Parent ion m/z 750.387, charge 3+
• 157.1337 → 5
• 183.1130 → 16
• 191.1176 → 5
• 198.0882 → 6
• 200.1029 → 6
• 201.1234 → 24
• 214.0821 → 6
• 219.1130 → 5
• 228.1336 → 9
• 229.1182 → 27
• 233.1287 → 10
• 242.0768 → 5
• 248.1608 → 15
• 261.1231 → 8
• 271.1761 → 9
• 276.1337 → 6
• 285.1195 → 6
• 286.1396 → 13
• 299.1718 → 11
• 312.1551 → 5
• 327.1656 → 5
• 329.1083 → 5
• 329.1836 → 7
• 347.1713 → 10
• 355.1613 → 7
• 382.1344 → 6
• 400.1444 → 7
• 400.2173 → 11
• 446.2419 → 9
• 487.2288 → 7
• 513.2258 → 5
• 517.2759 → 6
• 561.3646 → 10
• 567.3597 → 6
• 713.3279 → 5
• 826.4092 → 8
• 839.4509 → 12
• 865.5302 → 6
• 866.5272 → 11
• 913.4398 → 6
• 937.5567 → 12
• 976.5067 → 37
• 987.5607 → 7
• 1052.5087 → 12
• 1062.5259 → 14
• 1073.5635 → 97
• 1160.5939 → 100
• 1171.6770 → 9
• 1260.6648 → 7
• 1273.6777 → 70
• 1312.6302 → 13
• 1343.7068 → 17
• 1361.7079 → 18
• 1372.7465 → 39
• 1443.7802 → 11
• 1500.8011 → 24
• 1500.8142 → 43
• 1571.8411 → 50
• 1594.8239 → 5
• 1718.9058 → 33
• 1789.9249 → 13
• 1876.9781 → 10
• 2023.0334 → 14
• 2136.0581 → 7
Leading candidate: LDGSSAFAGAVISPHYDSLLTK, near certain, 99%
Formula: C101H157N25O33
Measured neutral mass: 2248.139 Da
Assignments: 191.12 -> AF-CO internal; 200.10 -> AGA internal; 201.12 -> a2; 219.11 -> AF internal; 228.13 -> GAV internal; 229.12 -> b2; 248.16 -> y2; 276.13 -> FAG internal; 286.14 -> b3; 299.17 -> AGAV internal; 347.17 -> AFAG internal; 355.16 -> b4-H2O; 513.23 -> b6-H2O; 561.36 -> y5; 713.33 -> PHYDSL internal; 839.45 -> y7; 976.51 -> y8; 1073.56 -> y9; 1160.59 -> y10; 1273.68 -> y11; 1372.75 -> y12; 1443.78 -> y13; 1500.80 -> y14; 1571.84 -> y15; 1718.91 -> y16; 1876.98 -> y18; 2136.06 -> y21

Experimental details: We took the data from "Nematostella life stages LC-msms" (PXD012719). This one is from Nematostella vectensis. The peptides result from digestion with trypsin. Spectra were acquired on Q Exactive. Note that fragments of known charge are reported as if singly charged.